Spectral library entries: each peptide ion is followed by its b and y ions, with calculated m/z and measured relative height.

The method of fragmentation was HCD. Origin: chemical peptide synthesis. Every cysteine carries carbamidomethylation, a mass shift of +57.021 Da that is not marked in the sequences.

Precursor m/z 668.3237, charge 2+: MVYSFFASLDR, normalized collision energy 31
(175.119, 2400) y(1);(231.116, 9999) b(2);(290.146, 500) y(2);(394.180, 1600) b(3)
(403.230, 600) y(3);(428.222, 300) y(7)^2;(481.212, 600) b(4);(490.262, 2500) y(4)
(553.269, 200) y(9)^2;(561.299, 4299) y(5);(708.367, 6098) y(6);(855.436, 3899) y(7)
(942.468, 6000) y(8);(1105.531, 9701) y(9);(1204.600, 700) y(10)

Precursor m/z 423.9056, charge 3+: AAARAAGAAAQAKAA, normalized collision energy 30
(143.081, 8998) b(2);(161.092, 800) y(2);(214.119, 600) b(3);(280.164, 300) y(6)^2
(285.161, 1000) b(7)^2;(320.680, 500) b(8)^2;(360.224, 1999) y(4);(370.220, 500) b(4)
(441.257, 500) b(5);(512.294, 300) b(6);(528.799, 3200) y(12)^2;(555.312, 2700) b(13)^2
(559.320, 1200) y(6);(564.318, 9999) y(13)^2;(569.315, 3798) b(7);(590.831, 500) b(14)^2
(599.836, 3601) y(14)^2;(630.357, 500) y(7);(640.353, 3798) b(8);(711.390, 1600) b(9)
(910.485, 400) b(11)

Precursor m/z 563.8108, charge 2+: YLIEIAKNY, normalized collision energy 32
(182.081, 1200) y(1);(277.155, 9999) b(2);(296.124, 1400) y(2);(390.239, 700) b(3)
(424.219, 4299) y(3);(495.256, 3300) y(4);(519.281, 1400) b(4);(608.340, 3501) y(5)
(737.383, 3798) y(6);(831.497, 800) b(7);(850.467, 4099) y(7);(945.540, 700) b(8)
(963.551, 500) y(8)

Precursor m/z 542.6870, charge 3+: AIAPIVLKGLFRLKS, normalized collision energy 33
(106.050, 200) y(1);(185.128, 6899) b(2);(234.145, 300) y(2);(256.166, 1100) b(3)
(347.229, 200) y(3);(382.245, 300) y(6)^2;(410.756, 200) y(7)^2;(474.803, 800) y(8)^2
(503.330, 300) y(4);(531.345, 800) y(9)^2;(580.879, 2700) y(10)^2;(637.421, 1800) y(11)^2
(650.398, 600) y(5);(678.455, 100) b(7);(685.948, 7099) y(12)^2;(721.466, 9999) y(13)^2
(763.482, 400) y(6);(778.008, 300) y(14)^2;(820.504, 3501) y(7);(948.599, 1899) y(8)
(1061.683, 1500) y(9);(1160.751, 800) y(10);(1273.835, 200) y(11)

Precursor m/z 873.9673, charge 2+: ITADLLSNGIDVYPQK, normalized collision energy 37
(147.113, 800) y(1);(215.139, 2199) b(2);(275.171, 1000) y(2);(372.224, 9999) y(3)
(401.203, 3200) b(4);(514.287, 1000) b(5);(517.269, 500) y(9)^2;(535.287, 3300) y(4)
(634.356, 700) y(5);(749.383, 900) y(6);(919.488, 500) y(8);(1033.531, 400) y(9)
(1120.563, 700) y(10);(1233.647, 600) y(11)

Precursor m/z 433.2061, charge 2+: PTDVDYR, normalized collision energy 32
(175.119, 800) y(1);(199.108, 900) b(2);(314.135, 800) b(3);(338.182, 9999) y(2)
(453.209, 500) y(3);(528.230, 300) b(5);(552.278, 1800) y(4);(667.305, 3300) y(5)
(768.352, 6298) y(6)

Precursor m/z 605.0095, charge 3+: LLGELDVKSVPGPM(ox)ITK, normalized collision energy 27
(147.113, 300) y(1);(227.175, 2400) b(2);(248.160, 200) y(2);(284.197, 400) b(3)
(380.207, 2600) y(7)^2;(413.239, 400) b(4);(478.277, 200) b(9)^2;(537.305, 200) y(10)^2
(586.839, 500) y(11)^2;(604.848, 800) b(12)^2;(605.333, 2300) y(5);(641.350, 100) b(6)
(644.352, 300) y(12)^2;(662.354, 300) y(6);(700.895, 1000) y(13)^2;(740.419, 200) b(7)
(759.407, 4899) y(7);(765.416, 400) y(14)^2;(793.927, 9999) y(15)^2;(850.469, 1500) y(16)^2
(858.475, 200) y(8);(868.514, 100) b(8);(945.507, 500) y(9);(955.546, 400) b(9)
(1054.614, 400) b(10);(1073.602, 200) y(10)

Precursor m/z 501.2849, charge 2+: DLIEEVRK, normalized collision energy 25
(147.113, 500) y(1);(229.118, 6801) b(2);(303.214, 500) y(2);(330.687, 300) y(5)^2
(342.202, 1800) b(3);(387.229, 9101) y(6)^2;(402.282, 1300) y(3);(428.232, 100) b(7)^2
(443.771, 2500) y(7)^2;(471.245, 500) b(4);(531.325, 2700) y(4);(600.288, 300) b(5)
(660.367, 9999) y(5);(773.452, 5400) y(6);(855.457, 600) b(7)